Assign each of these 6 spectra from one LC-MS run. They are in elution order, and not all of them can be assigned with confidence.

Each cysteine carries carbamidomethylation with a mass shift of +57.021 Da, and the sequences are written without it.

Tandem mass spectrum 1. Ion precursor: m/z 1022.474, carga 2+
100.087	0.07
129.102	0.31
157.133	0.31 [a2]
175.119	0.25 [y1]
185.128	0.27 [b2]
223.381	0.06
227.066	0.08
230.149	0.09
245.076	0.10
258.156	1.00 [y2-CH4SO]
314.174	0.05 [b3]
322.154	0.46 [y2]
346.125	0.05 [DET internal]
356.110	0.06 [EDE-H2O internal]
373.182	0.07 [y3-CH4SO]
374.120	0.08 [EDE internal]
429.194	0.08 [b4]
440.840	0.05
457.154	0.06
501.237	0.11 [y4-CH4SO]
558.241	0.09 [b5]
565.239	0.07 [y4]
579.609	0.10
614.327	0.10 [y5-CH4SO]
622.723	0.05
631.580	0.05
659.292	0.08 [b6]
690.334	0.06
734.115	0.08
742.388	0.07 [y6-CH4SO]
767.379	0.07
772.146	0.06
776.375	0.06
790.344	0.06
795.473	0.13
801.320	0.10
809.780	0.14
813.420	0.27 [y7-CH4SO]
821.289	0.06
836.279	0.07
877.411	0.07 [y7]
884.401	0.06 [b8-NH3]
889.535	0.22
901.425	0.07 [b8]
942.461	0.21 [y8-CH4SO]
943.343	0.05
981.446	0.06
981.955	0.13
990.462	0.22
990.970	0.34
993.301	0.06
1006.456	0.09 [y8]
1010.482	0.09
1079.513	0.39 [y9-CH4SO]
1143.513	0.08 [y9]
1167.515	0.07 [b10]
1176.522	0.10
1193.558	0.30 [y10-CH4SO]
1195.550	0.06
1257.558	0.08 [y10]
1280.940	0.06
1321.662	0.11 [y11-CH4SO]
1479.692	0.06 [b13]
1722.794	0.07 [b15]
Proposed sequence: ALEDETKNHEAQIQDM(ox)R - 99%

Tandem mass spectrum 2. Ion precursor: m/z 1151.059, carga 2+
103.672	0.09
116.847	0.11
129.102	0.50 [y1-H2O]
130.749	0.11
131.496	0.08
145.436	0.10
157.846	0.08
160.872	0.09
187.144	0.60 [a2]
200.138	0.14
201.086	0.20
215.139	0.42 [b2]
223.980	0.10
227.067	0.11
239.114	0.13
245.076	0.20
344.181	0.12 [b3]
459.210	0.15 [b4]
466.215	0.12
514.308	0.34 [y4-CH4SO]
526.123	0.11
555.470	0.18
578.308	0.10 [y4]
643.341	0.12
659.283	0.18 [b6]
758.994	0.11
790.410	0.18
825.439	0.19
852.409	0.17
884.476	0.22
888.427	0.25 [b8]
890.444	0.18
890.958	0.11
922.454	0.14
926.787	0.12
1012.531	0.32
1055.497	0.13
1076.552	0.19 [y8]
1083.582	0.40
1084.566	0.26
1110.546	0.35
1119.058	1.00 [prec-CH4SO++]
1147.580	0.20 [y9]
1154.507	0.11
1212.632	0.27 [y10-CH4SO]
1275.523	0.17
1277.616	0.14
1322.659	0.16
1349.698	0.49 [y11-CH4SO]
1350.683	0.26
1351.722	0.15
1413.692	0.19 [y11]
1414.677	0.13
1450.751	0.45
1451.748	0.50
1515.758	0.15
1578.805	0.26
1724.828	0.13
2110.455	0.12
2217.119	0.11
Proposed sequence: TLEDEAKTHEAQIQEM(ox)RQK - 90%

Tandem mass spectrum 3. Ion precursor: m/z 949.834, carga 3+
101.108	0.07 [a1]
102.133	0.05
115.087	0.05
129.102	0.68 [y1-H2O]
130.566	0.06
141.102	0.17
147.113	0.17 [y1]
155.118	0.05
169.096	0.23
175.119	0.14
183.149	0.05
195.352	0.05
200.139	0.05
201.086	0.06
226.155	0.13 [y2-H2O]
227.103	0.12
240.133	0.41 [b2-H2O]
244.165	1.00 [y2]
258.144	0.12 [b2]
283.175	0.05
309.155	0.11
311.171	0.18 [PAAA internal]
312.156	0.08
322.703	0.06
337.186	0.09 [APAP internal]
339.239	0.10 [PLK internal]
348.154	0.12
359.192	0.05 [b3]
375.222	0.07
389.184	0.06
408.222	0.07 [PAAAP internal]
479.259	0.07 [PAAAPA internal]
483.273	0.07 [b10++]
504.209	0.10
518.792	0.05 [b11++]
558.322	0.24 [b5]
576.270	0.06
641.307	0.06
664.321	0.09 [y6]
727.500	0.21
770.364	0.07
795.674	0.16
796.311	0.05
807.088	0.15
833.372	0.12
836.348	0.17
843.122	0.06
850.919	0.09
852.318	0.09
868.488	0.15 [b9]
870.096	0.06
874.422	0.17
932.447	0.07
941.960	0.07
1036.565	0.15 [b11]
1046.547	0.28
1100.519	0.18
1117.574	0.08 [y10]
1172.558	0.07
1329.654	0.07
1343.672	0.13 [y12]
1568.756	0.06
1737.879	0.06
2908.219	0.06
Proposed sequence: KETAKPAAAPAPAASAAPEPLKDSAFDPK - 90%

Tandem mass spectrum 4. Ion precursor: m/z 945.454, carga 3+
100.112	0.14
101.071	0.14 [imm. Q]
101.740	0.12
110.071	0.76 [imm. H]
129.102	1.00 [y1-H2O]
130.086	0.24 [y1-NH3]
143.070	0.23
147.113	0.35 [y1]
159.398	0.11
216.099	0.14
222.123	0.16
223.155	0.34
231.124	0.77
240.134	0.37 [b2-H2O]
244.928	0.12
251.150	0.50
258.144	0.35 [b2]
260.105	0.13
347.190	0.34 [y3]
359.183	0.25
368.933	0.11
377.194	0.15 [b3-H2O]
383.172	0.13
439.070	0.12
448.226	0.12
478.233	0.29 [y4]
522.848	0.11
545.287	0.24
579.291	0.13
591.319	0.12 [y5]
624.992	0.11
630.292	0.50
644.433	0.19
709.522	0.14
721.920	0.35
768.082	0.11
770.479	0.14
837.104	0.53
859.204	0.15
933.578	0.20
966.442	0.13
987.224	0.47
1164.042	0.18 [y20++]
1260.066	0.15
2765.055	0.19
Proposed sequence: EKHLAAENRLTEMETM(ox)QSQLMAEK - 65%; EKHLAAENRLTEM(ox)ETMQSQLMAEK - 25%
The fragments leave the site open.

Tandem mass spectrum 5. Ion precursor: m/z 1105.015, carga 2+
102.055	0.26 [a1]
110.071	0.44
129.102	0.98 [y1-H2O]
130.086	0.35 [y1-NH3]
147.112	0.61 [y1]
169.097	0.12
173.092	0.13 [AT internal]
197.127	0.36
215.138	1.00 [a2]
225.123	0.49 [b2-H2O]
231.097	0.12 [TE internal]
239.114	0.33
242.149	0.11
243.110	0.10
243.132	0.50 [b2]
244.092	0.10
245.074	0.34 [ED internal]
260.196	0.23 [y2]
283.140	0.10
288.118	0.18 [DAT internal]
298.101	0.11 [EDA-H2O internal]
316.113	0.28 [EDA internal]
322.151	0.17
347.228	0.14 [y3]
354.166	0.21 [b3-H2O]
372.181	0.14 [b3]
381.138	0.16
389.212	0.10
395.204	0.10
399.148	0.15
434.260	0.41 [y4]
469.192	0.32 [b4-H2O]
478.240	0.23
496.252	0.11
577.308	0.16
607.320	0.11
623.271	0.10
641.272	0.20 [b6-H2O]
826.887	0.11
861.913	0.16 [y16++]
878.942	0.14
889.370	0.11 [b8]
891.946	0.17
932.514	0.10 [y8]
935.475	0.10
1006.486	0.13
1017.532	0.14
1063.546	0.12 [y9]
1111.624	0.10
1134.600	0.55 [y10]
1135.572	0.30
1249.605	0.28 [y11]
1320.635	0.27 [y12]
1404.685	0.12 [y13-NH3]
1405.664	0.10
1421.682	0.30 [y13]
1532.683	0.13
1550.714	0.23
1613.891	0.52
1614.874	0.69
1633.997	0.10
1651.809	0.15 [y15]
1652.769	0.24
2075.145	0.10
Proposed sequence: ELEDATETADAMNREVSSLK - 99%

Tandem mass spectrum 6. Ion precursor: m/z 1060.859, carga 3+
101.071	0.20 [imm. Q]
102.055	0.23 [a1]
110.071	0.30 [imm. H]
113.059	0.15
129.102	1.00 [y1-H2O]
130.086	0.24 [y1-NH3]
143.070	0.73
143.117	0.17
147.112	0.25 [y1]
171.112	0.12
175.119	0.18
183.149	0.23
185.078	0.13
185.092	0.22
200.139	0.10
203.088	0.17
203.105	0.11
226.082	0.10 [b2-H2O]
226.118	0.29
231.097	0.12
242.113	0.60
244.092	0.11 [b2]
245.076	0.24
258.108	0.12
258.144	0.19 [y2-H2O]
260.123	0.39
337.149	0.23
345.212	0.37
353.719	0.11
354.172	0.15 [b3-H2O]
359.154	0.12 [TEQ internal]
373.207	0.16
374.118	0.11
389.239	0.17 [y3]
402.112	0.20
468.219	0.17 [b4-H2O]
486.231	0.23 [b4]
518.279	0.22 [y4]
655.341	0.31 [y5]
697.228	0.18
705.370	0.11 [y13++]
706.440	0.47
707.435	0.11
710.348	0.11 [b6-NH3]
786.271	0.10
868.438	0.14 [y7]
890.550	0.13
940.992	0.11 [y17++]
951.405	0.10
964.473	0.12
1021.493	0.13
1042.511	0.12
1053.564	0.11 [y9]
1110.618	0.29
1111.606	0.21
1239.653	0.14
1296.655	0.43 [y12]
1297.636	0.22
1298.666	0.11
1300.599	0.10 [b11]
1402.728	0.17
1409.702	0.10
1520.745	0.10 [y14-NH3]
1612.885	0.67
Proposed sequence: ENKNLQEEISDLTEQLGEGGKNVHELEK - 90%

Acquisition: Species sampled: Mus musculus. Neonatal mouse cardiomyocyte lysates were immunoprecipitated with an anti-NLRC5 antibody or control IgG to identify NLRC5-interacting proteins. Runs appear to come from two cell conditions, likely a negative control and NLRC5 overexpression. Proteins were subjected to digestion with trypsin. Fragment spectra were generated by HCD and measured on Q Exactive HF.